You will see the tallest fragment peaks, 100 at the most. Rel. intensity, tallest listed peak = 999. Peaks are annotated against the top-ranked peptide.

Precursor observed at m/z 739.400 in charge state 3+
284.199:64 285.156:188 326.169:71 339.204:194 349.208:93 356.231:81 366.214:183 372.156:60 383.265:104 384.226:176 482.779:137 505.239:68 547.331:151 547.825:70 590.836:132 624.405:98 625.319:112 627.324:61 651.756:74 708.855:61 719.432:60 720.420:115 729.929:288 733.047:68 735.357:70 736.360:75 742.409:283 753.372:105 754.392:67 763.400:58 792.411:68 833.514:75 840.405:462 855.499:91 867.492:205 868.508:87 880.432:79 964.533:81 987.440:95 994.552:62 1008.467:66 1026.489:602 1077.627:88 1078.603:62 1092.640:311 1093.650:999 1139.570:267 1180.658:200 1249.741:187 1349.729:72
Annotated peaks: 284.199 is LVA internal, 326.169 is DPL internal, 349.208 is y(3)+, 383.265 is b(4)+, 384.226 is ALQA internal, 505.239 is y(8)-NH3++, 624.405 is b(6)+, 625.319 is y(5)+, 735.357 is y(6)-H2O+, 736.360 is y(6)-NH3+, 753.372 is y(6)+, 840.405 is y(7)+, 867.492 is b(9)+, 964.533 is b(10)+, 1008.467 is y(8)-H2O+, 1026.489 is y(8)+, 1077.627 is b(11)+, 1139.570 is y(9)+
Matches:
#1 VLVALQAGDPLLWSQFETTK: firm, 99%
Calculated monoisotopic mass: 2215.1889 Da
Intensity explained: 37%
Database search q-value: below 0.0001
Taxon: Myxococcus xanthus

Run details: The specimen is from Myxococcus xanthus DK 1622. The sample: strain: DK1622 background; material: cells. Digestion enzyme: trypsin. The fragmentation method was HCD, and the measurements were made on Orbitrap Exploris 480.